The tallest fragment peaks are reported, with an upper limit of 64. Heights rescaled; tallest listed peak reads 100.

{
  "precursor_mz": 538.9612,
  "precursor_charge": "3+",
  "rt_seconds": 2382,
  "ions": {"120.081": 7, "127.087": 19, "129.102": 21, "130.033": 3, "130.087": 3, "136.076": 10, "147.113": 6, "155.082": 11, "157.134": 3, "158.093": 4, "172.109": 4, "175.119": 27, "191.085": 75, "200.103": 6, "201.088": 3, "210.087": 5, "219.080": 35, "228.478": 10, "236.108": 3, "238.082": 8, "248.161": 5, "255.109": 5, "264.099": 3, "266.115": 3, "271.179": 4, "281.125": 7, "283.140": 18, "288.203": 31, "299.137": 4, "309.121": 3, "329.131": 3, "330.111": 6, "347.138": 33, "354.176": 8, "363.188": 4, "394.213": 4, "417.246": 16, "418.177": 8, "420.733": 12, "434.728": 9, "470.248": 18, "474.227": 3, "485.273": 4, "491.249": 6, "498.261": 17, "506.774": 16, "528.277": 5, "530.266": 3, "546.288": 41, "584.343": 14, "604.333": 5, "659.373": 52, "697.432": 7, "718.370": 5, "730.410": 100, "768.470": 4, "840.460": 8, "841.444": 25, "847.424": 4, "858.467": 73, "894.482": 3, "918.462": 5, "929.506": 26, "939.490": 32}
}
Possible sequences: {"KQVEVLAENIQDTK": "90%"}
Modified residues: none | Molecular formula: C69H119N19O25 | Calculated monoisotopic mass: 1613.8625 Da | Precursor mass error: -0.4 ppm | Bond coverage: 10 of 13 | Source protein: ATPase family AAA domain-containing protein 5 (ATAD5, Q96QE3) | Location: 163-176 | Taxon: Homo sapiens | Residues the ladder does not order: K1-E4
Labelled peaks: y1-18 (129.102), b5 (584.343), b6 (697.432), b2-18^2 (120.081), y4 (491.249), y1 (147.113), y6 (718.370), y2 (248.161), y8 (918.462), y5 (604.333), b7 (768.470), b4 (485.273), y7 (847.424), y3 (363.188), y4-17 (474.227), y1-17 (130.087)

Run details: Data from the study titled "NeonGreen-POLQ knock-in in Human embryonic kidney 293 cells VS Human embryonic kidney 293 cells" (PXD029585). Sample organism: Homo sapiens. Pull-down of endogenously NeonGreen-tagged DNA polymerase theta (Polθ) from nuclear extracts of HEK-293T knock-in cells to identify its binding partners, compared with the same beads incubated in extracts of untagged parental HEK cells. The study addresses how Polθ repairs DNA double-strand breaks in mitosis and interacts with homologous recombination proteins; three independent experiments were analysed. Sample details: strain: HEK-293T; material: nuclear extract; extract: mNeonGreen-Trap immunoprecipitation. Enzyme used for proteolysis: trypsin. These are HCD spectra acquired on Orbitrap Exploris 480.